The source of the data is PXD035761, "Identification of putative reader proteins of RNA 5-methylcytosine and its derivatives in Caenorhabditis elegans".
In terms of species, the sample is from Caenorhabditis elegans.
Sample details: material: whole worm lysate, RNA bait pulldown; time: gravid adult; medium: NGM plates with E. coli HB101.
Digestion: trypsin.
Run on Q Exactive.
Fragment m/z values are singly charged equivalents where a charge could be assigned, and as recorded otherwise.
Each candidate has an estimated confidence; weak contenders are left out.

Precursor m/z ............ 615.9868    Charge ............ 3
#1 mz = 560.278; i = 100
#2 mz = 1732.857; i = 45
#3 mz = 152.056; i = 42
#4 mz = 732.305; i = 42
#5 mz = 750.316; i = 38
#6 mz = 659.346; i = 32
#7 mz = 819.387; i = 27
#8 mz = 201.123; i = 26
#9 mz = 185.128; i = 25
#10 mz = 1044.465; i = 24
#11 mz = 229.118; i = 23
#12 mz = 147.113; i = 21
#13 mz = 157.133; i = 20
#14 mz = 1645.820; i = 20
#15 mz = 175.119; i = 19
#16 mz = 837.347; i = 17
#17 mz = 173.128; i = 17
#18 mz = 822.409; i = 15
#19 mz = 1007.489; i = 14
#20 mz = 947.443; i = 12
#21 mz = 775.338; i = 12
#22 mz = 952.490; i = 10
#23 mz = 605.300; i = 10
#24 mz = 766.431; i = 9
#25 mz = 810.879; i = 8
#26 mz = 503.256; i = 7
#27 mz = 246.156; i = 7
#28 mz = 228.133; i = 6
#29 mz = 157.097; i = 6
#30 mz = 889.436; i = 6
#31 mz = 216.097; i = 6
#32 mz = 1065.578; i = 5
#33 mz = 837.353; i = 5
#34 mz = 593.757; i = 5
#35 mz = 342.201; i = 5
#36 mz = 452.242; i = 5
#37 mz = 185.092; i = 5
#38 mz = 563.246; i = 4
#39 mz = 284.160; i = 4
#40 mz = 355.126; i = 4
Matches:
  ISGESGHLIADVQSPHAK - fairly confident
PTMs: none | Formula: C79H128N24O27 | Precursor error: +0.3 ppm | Intensity explained: 22% | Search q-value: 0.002 | Protein's organism: Caenorhabditis elegans | Observed mass: 1844.939 Da
Interpreted peaks: y1 (147.113); a2 (173.128); b2 (201.123); y7 (766.431); y9 (952.490); y10 (1065.578); y16 (1645.820); y17 (1732.857)